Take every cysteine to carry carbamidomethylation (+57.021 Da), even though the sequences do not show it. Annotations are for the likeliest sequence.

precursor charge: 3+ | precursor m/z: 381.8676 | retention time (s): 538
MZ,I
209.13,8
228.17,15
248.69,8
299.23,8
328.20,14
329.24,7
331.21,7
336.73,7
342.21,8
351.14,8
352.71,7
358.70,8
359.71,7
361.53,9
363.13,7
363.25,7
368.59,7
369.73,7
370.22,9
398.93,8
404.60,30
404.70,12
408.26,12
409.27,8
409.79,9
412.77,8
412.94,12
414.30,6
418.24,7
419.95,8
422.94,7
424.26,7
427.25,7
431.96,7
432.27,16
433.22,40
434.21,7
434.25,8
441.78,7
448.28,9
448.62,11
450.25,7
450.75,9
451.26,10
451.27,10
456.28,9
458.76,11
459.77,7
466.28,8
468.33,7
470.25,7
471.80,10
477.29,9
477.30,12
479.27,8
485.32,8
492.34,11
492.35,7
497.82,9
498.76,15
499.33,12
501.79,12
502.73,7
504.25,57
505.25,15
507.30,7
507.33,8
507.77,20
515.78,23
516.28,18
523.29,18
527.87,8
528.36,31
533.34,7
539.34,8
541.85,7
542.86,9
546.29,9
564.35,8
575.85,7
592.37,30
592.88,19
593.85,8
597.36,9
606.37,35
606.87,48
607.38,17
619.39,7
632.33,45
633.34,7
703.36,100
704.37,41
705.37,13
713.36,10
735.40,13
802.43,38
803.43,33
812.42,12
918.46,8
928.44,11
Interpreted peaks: {"y_4+": 433.22, "y_5+ +A": 504.25, "y_6+ +K": 632.33, "y_7+ +A": 703.36, "y_8+ +V": 802.43, "y_9++ +N": 458.76, "y_10++ +N": 515.78, "b_2+ +IN": 228.17, "b_3+ +N": 342.21, "b_4-NH3+": 424.26, "y_4+ isotope": 434.21, "y_5+ isotope": 505.25, "y_6+ isotope": 633.34, "y_7+ isotope": 704.37}
Matches:
  INNVAKAHGGY, 99%
Molecular formula: C50H78N16O15
Error: -2.0 ppm
Explained intensity: 30%
Cleavages seen: 7 of 10
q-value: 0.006
From protein: ATP synthase F(1) complex subunit beta, mitochondrial (ATP5F1B, P06576)
Order not fixed by the main ion series: H8-Y11

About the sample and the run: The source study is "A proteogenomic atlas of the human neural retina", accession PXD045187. The analysed material came from Homo sapiens. Proteogenomic atlas of the healthy human neural retina, combining long-read RNA sequencing, whole-genome sequencing and shotgun proteomics to find novel transcript and protein isoforms. Neural retina from three donors without visual impairment was digested with several proteases to maximise coverage and searched against a custom database of predicted novel open reading frames. Sample conditions: material: neural retina; clinical group: healthy (no visual impairment). Proteolysis: chymotrypsin. Spectrometer: timsTOF Pro 2. MS2 resolution: low (0.5 m/z tolerance).